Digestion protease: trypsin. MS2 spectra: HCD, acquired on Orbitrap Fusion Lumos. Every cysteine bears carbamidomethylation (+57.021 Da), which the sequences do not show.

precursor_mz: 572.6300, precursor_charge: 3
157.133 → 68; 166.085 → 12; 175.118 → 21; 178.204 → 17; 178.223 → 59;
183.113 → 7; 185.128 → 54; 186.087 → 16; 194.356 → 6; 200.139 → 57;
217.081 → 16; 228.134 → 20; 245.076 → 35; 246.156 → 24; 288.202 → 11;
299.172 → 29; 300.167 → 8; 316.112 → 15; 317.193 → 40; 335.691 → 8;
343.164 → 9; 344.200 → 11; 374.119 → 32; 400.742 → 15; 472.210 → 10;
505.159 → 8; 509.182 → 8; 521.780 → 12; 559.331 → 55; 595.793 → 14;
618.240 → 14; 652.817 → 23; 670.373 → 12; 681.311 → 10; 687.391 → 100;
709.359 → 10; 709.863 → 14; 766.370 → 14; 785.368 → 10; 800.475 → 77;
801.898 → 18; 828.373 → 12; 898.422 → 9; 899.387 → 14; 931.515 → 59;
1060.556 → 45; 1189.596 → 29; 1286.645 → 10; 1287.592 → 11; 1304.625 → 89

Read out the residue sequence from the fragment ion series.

Precursor: m/z 572.6300; charge: 3+; neutral mass: 1714.868 Da.

Reading the y ions from the C-terminus, with water plus a proton (19.018) as the start:
y1 175.118: +156.100 = R
y2 246.156: +71.038 = A
y3 317.193: +71.037 = A
y? 559.331: +242.138 = a gap that may be E + L/I, or K + N (this step gives no order)
y? 687.391: +128.060 = Q
y? 800.475: +113.084 = L/I
y? 931.515: +131.040 = M
y? 1060.556: +129.041 = E
y? 1189.596: +129.040 = E
y? 1304.625: +115.029 = D
Remainder from the last y ion to MH+: 411.25 = an unresolved gap

b-ion series, N-terminus onward, starting at 1.007 (a proton):
b2 185.128: +184.121 = a gap that may be A + L/I (this step gives no order)
b3 299.172: +114.044 = N
b? 785.368: +486.196 = an unresolved gap

Given the precursor mass, the b ion at 299.172 and the y ion at 1304.625 break bonds that are 113.09 apart: L/I

These steps get as far as [184.121]NLDEEMLQ[242.138]AAR, leaving the gaps open. Read L as L or I.

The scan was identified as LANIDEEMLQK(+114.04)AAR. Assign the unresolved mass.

The gap of 184.121 is LA, calculated 184.121.
The gap of 242.138 is K(+114.04), calculated 242.138.
Its calculated mass is 1714.867 Da, and the precursor gives 1714.868.

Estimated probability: 99%
Peak annotations: a2 157.133; y1 175.118; b2 185.128; internal AN 186.087; internal NI-CO 200.139; internal DE-CO 217.081; internal NI 228.134; internal DE 245.076; y2 246.156; b3 299.172; y3-NH3 300.167; y3 317.193; internal NID 343.164; y5^2+ 344.200; internal DEE 374.119; y6^2+ 400.742; internal DEEM 505.159; y8-H2O^2+ 521.780; y4 559.331; y10^2+ 652.817; y5 687.391; y11^2+ 709.359; y11^2+ 13C 709.863; b7 785.368; y6 800.475; y13^2+ 801.898; b8-NH3 899.387; y7 931.515; y8 1060.556; y9 1189.596; y10-NH3 1287.592; y10 1304.625